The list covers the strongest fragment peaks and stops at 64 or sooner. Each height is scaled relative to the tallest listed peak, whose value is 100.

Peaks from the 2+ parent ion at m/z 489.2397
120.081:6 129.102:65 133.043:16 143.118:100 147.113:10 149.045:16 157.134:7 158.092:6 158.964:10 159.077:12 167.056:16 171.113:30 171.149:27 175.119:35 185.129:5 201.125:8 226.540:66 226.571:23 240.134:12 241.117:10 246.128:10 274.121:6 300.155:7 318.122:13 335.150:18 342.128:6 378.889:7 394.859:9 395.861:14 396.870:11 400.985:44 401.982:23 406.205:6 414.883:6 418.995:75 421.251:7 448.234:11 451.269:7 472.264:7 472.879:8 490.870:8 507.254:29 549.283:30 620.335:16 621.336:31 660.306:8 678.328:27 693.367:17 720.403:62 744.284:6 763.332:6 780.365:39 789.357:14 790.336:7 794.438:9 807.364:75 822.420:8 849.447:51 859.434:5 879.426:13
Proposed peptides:
1. AVEETLC(+57.02)R [very high]
Modified residues: carbamidomethylation on C7
Monoisotopic mass: 976.4648 Da
Intensity explained: 32%
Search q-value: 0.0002
Identified fragments: 175.119 y1, 335.150 y2, 448.234 y3, 549.283 y4, 678.328 y5, 807.364 y6, 171.113 b2, 300.155 b3, 158.092 y1-NH3, 318.122 y2-NH3, 789.357 y6-H2O, 790.336 y6-NH3, 143.118 a2, 133.043 imm(C(cam))

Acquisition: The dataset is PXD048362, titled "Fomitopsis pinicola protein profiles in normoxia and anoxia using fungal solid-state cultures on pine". The sample was sourced from Fomitopsis pinicola. Digest: trypsin. The spectra were recorded on Orbitrap Exploris 480.